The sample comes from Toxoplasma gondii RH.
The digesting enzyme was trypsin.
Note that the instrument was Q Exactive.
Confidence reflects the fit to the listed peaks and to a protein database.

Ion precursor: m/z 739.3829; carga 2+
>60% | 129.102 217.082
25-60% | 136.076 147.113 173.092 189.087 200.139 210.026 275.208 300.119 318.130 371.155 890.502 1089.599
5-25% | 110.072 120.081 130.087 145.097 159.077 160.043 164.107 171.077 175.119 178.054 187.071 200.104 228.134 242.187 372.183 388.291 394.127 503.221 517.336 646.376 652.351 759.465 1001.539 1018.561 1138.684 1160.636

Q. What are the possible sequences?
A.
1. SETAAQMLEEIKK (prob. 99%)

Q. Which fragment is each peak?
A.
  129.10 y1-H2O
  130.09 y1-NH3
  145.10 int TA-CO
  147.11 y1
  173.09 int TA
  189.09 a2
  200.10 int AQ
  217.08 b2
  242.19 int IK
  275.21 y2
  300.12 b3-H2O
  318.13 b3
  371.16 b4-H2O
  388.29 y3
  503.22 int MLEE
  517.34 y4
  646.38 y5
  759.47 y6
  890.50 y7
  1001.54 y8-NH3
  1018.56 y8
  1089.60 y9
  1160.64 y10

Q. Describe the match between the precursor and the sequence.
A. Calc. m/z 739.3820, error +1.3 ppm.

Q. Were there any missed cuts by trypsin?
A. The number of missed sites is 1: after K12.